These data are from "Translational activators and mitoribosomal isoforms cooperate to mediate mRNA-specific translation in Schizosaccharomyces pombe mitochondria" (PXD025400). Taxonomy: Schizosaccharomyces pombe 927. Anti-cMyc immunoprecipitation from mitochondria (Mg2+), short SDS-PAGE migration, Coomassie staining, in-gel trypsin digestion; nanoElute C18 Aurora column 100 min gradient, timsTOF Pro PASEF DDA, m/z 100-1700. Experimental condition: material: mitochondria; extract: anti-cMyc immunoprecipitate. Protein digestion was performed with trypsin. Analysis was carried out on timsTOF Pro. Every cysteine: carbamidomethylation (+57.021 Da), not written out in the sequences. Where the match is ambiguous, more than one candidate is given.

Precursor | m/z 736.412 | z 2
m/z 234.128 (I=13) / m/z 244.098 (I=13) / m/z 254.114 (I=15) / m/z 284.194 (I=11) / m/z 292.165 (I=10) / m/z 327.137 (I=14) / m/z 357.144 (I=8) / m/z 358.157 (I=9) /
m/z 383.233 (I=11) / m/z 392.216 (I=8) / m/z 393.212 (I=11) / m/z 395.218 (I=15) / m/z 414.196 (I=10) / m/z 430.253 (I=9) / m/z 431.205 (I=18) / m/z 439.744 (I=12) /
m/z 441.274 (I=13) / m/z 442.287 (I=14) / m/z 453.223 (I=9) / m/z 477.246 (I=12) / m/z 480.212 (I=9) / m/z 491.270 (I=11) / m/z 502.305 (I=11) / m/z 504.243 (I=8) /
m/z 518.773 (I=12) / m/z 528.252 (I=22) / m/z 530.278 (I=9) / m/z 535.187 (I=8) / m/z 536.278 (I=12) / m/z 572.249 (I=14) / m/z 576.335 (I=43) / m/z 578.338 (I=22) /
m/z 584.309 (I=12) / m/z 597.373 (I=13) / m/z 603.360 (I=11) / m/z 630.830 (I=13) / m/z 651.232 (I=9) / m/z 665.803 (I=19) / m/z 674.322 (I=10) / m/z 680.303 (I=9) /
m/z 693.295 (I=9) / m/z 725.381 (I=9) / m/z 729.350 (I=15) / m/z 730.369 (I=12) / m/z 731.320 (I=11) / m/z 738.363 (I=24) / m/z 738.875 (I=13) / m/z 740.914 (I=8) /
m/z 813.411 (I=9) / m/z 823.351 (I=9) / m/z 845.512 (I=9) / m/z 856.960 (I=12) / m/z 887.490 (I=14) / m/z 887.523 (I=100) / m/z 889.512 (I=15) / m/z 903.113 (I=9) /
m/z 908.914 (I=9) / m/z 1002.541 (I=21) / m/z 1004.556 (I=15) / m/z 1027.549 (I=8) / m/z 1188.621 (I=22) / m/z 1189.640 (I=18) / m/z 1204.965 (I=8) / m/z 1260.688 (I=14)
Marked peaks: 392.216 y4, 576.335 y6, 887.523 y9, 1002.541 y10, 1188.621 y11, 284.194 b3
Proposed peptide: VIAWDPTIALTGSK, probability 90%
Modifications: none
Elemental formula: C68H110N16O20
Monoisotopic mass: 1470.8082 Da
Explained intensity: 23%
Backbone bonds with an ion: 5 of 13
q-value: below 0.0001
Source protein: Uncharacterized membrane protein C3H7.05c (SPBC3H7.05c, O74380)
Protein positions: 259-272
Organism: Schizosaccharomyces pombe
Measured neutral mass: 1470.809 Da
Stretches of unproven order: V1-A3, P6-I8, A9-L10, T11-K14